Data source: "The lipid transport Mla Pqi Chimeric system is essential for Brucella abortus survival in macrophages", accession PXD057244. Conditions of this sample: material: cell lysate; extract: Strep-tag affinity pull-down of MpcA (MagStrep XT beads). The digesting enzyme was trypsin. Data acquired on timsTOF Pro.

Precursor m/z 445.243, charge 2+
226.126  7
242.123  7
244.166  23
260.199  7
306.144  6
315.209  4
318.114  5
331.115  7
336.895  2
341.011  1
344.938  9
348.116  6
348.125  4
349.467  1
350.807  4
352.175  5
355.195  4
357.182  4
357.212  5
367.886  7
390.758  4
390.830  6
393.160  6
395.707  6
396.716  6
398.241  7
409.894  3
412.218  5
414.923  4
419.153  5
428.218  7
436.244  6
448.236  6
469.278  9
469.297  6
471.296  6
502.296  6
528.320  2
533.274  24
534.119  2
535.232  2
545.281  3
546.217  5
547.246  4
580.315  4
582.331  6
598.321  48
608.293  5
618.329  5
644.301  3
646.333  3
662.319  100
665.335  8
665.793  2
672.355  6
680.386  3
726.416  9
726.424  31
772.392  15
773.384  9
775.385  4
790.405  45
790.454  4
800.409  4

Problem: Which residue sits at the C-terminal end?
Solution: That is lysine (K).

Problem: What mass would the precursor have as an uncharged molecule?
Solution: From (m/z − 1.00728) × 2 we get 888.471 Da.

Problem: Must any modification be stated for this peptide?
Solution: Reportable modification: yes; oxidation on M5.

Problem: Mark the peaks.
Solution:
244.166 y2
348.125 internal EAM[Oxidation]
357.212 b3
395.707 y7²⁺
398.241 y4-CH4SO
436.244 prec-H2O²⁺
469.278 y5-CH4SO
533.274 y5
598.321 y6-CH4SO
618.329 a6
644.301 y6-H2O
646.333 b6
662.319 y6
726.416 y7-CH4SO
772.392 y7-H2O
773.384 y7-NH3
790.405 y7

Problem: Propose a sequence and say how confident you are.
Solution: VKEAM[Oxidation]APK (0.98)

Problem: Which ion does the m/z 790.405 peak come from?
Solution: The peak at m/z 790.405 is y7: the last 7 residues (KEAMAPK), charge 1+.

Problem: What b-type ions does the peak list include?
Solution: b3 and b6.

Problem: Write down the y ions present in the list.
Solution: y2, y5, y6 and y7.

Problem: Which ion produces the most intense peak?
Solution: The peak at m/z 662.319 belongs to y6, i.e. the last 6 residues (EAMAPK), charge 1+.